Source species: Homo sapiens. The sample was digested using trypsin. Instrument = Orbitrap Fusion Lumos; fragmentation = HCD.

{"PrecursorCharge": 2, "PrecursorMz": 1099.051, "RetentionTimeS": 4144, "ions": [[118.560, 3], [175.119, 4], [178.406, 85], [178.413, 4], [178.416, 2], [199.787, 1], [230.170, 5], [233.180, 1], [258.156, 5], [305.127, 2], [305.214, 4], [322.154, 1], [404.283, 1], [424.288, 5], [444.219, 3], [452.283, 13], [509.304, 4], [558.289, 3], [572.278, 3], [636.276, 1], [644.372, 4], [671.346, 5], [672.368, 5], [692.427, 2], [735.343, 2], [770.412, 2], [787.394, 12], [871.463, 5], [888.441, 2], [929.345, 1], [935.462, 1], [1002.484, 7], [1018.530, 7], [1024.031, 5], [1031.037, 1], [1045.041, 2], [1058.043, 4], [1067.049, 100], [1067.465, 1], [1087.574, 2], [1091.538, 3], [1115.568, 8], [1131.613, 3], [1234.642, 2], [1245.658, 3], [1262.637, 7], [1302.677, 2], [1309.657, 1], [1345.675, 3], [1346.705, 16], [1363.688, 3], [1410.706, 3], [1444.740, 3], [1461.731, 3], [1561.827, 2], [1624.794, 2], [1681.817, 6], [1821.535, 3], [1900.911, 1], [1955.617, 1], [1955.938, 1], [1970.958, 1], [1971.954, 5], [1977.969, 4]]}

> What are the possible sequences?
{"(+304.21)-FGYDTNLFTVVQGEM(+15.99)R": "99%"}

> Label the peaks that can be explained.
{"175.12": "y1", "322.15": "y2", "636.28": "y5", "735.34": "y6", "935.46": "y8", "1309.66": "y11", "1410.71": "y12", "452.28": "b1", "509.30": "b2", "672.37": "b3", "787.39": "b4", "888.44": "b5", "1002.48": "b6", "1115.57": "b7", "1262.64": "b8", "1363.69": "b9", "1561.83": "b11", "258.16": "y2-CH4SO", "305.13": "y2-NH3", "444.22": "y4-CH4SO", "572.28": "y5-CH4SO", "671.35": "y6-CH4SO", "770.41": "y7-CH4SO", "871.46": "y8-CH4SO", "1018.53": "y9-CH4SO", "1131.61": "y10-CH4SO", "1245.66": "y11-CH4SO", "1346.71": "y12-CH4SO", "1461.73": "y13-CH4SO", "1624.79": "y14-CH4SO", "1681.82": "y15-CH4SO", "1345.68": "b9-H2O", "1444.74": "b10-H2O", "424.29": "a1", "644.37": "a3", "1087.57": "a7", "1234.64": "a8", "1067.05": "parent-CH4SO++", "305.21": "tag ion"}

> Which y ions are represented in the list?
y1, y2, y5, y6, y8, y11 and y12.

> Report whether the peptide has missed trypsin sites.
Missed cleavages: none.